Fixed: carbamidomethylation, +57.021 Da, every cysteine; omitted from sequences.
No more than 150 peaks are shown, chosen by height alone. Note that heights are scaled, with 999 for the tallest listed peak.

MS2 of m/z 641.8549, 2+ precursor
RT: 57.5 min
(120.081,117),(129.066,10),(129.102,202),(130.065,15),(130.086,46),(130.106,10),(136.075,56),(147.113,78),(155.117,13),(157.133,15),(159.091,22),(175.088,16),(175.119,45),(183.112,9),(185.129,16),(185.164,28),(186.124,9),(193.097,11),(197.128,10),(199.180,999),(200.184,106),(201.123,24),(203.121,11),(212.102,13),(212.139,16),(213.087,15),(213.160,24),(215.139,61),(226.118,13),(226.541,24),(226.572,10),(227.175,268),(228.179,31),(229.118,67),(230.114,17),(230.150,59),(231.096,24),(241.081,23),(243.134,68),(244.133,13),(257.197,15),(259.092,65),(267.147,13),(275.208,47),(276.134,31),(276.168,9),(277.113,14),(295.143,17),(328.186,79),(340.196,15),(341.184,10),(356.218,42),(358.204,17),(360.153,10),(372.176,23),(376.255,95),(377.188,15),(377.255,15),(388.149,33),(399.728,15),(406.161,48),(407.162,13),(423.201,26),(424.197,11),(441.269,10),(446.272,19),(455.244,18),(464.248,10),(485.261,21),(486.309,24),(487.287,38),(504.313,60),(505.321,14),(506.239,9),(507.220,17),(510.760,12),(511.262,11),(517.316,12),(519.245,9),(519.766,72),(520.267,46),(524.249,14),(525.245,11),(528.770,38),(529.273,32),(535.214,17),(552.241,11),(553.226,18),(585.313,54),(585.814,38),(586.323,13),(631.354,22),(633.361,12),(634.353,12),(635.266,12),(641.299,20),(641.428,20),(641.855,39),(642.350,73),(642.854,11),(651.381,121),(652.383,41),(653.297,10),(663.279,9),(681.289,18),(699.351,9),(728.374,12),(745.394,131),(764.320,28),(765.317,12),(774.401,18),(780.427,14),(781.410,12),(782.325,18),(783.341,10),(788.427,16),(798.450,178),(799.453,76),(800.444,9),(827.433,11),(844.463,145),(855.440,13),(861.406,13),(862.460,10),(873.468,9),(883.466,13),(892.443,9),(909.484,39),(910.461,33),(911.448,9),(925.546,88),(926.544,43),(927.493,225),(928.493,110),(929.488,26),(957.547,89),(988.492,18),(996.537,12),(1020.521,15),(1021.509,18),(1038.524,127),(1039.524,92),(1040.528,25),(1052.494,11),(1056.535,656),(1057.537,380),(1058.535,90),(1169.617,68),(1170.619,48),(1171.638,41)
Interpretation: LIEEFFQTKK
Probability: 0.99
PTMs: none | Formula: C61H95N13O17 | Bond coverage: 9 of 9 | Observed mass: 1281.695 Da
Peak annotations:
120.081: imm. F
129.102: y(1)-H2O+
130.086: y(1)-NH3+
130.106: y(1)-H2O+ isotope
147.113: y(1)+
199.180: a(2)+
200.184: a(2)+ isotope
212.102: int QT-H2O
212.139: int TK-H2O
215.139: int IE-CO
227.175: b(2)+
228.179: b(2)+ isotope
230.114: int QT
230.150: int TK
231.096: int EE-CO
241.081: int EE-H2O
243.134: int IE
257.197: y(2)-H2O+
259.092: int EE
267.147: int FF-CO
275.208: y(2)+
276.134: int FQ
295.143: int FF
356.218: b(3)+
372.176: int IEE
376.255: y(3)+
377.255: y(3)+ isotope
388.149: int EEF-H2O
399.728: y(6)++
406.161: int EEF
407.162: int EEF isotope
423.201: int FFQ
455.244: y(7)-H2O++
464.248: y(7)++
485.261: b(4)+
487.287: y(4)-NH3+
504.313: y(4)+
505.321: y(4)+ isotope
519.245: int IEEF
519.766: y(8)-H2O++
520.267: y(8)-H2O++ isotope
524.249: int FFQT
528.770: y(8)++
529.273: y(8)++ isotope
552.241: int EFFQ
553.226: int EEFF
585.313: y(9)++
585.814: y(9)++ isotope
634.353: y(5)-NH3+
641.855: precursor++
651.381: y(5)+
652.383: y(5)+ isotope
798.450: y(6)+
799.453: y(6)+ isotope
909.484: y(7)-H2O+
910.461: y(7)-NH3+
927.493: y(7)+
928.493: y(7)+ isotope
929.488: y(7)+ 2nd isotope
1038.524: y(8)-H2O+
1039.524: y(8)-H2O+ isotope
1040.528: y(8)-H2O+ 2nd isotope
1056.535: y(8)+
1057.537: y(8)+ isotope
1058.535: y(8)+ 2nd isotope
1169.617: y(9)+
1170.619: y(9)+ isotope

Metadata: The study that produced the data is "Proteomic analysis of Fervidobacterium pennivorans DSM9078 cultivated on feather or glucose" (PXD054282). Derived from Fervidobacterium pennivorans DSM 9078. Recorded for this sample: strain: DSM 9078; genome: CP003260. The protease used was trypsin. What were the spectra measured on? Orbitrap Exploris 480.